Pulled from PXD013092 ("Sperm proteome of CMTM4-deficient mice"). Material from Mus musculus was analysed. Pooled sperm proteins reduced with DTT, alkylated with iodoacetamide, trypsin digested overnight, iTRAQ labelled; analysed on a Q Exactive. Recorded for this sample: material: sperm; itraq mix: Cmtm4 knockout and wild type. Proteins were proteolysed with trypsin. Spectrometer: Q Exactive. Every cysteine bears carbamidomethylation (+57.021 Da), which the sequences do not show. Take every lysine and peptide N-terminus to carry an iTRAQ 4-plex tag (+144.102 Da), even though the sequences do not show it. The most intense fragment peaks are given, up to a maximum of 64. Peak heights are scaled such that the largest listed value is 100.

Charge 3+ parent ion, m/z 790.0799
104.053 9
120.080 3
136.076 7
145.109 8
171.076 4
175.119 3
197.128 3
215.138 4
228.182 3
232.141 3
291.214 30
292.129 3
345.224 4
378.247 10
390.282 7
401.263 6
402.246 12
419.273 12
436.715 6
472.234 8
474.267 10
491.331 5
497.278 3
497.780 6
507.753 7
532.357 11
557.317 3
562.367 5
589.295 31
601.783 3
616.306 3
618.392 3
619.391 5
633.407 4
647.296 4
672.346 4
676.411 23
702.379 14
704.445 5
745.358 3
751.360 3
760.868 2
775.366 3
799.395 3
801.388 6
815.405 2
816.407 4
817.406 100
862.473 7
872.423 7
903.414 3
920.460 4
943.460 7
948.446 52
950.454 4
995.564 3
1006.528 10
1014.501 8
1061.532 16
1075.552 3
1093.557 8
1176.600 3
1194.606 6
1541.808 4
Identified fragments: 104.053 [immonium M], 145.109 [tag ion], 197.128 [internal LT-H2O], 215.138 [internal LT], 232.141 [b1], 291.214 [y1], 345.224 [b2], 401.263 [y2-H2O], 402.246 [y2-NH3], 419.273 [y2], 474.267 [b3], 532.357 [y3], 589.295 [b4], 619.391 [y4], 676.411 [y5], 702.379 [b5], 799.395 [b6-H2O], 817.406 [b6], 862.473 [y7], 948.446 [b7], 1006.528 [y9], 1061.532 [b8], 1075.552 [y10-H2O], 1093.557 [y10], 1176.600 [y11-H2O], 1194.606 [y11]
Sequences that fit:
1. SLEDIDMLLTSGSADGSLQK 99%
Mods: only the fixed ones | Chemical formula: C94[13C]6H170N24[15N]2O37S | Theoretical neutral mass: 2367.2083 Da | Mass error: +4.0 ppm | Cleavages seen: 17 of 19 | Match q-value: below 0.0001 | Taxon: Mus musculus | Order not fixed by the main ion series: G12-S13, A14-D15